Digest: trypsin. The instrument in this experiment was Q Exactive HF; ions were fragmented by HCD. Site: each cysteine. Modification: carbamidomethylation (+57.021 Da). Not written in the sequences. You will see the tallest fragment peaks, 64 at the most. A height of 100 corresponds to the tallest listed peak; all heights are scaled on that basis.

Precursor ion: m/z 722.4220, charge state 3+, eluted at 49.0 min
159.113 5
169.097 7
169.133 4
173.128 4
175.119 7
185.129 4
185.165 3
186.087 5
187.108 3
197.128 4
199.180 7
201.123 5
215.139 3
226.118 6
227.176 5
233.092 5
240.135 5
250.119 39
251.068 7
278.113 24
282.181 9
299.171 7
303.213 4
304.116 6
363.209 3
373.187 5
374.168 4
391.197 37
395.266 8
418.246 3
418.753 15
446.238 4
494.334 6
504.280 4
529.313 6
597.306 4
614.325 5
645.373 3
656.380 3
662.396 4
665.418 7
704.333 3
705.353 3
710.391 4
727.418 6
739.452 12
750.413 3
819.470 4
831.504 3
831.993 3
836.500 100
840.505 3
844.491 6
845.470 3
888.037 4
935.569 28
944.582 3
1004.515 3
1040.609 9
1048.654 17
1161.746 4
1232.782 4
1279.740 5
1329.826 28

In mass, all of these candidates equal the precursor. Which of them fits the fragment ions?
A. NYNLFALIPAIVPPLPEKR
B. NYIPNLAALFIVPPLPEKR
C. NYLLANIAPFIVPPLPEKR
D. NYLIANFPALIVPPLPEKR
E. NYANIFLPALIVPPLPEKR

Option D.

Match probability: 99%
Fragment matches: 169.097 = int(PA); 169.133 = int(VP-CO); 175.119 = y1; 185.129 = int(IA); 186.087 = int(AN); 197.128 = int(VP); 199.180 = int(LI-CO); 227.176 = int(LI); 250.119 = a2; 278.113 = b2; 282.181 = int(PAL); 299.171 = int(IAN); 303.213 = y2; 363.209 = a3; 373.187 = b3-H2O; 374.168 = b3-NH3; 391.197 = b3; 395.266 = int(PALI); 418.753 = y7(2+); 446.238 = int(IANF); 494.334 = int(PALIV); 504.280 = b4; 529.313 = y4; 665.418 = y12(2+); 739.452 = y6; 819.470 = y7-NH3; 831.504 = y15(2+); 836.500 = y7; 888.037 = y16(2+); 935.569 = y8; 944.582 = y17(2+); 1004.515 = b9; 1048.654 = y9; 1161.746 = y10; 1232.782 = y11; 1329.826 = y12